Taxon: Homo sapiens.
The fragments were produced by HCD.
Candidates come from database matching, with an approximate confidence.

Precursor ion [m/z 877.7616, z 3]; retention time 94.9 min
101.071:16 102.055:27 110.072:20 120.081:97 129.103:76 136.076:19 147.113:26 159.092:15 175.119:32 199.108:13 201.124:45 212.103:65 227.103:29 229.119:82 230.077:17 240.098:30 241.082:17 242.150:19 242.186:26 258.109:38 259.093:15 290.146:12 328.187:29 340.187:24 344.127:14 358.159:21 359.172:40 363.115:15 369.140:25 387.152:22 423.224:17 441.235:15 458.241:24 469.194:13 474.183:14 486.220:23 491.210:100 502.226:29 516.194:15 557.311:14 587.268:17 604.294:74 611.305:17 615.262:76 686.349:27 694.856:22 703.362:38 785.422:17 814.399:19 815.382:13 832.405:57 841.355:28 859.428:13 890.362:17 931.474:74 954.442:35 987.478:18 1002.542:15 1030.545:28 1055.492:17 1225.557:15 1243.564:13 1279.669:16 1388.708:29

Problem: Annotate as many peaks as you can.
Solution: 101.071 is imm(Q) | 102.055 is imm(E) | 120.081 is imm(F) | 199.108 is internal TP | 201.124 is a2 | 212.103 is internal PN | 227.103 is internal EP | 229.119 is b2 | 230.077 is internal ND | 240.098 is internal EQ-H2O | 241.082 is internal EE-H2O | 242.186 is internal IK | 258.109 is internal EQ | 259.093 is internal EE | 328.187 is internal VVE | 340.187 is internal PEL | 358.159 is b3 | 359.172 is internal PNF | 363.115 is y3 | 369.140 is internal EEQ-H2O | 387.152 is internal EEQ | 441.235 is internal PELT | 458.241 is internal PNFV | 469.194 is b4-NH3 | 474.183 is y4-NH3 | 486.220 is b4 | 491.210 is y4 | 516.194 is internal EEQE | 557.311 is internal PNFVV | 587.268 is y5-NH3 | 604.294 is y5 | 615.262 is b5 | 686.349 is y12-NH3++ | 694.856 is y12++ | 703.362 is y6 | 814.399 is y7-H2O | 815.382 is y7-NH3 | 832.405 is y7 | 841.355 is b7 | 931.474 is y8 | 954.442 is b8 | 1030.545 is y9 | 1055.492 is b9 | 1225.557 is b11-H2O | 1243.564 is b11 | 1388.708 is y12

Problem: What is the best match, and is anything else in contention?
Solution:
1. VEEQEPELTSTPNFVVEVIKNDD [99%]

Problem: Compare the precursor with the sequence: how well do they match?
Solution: The calculated m/z is 877.7606, so the error is +1.2 ppm.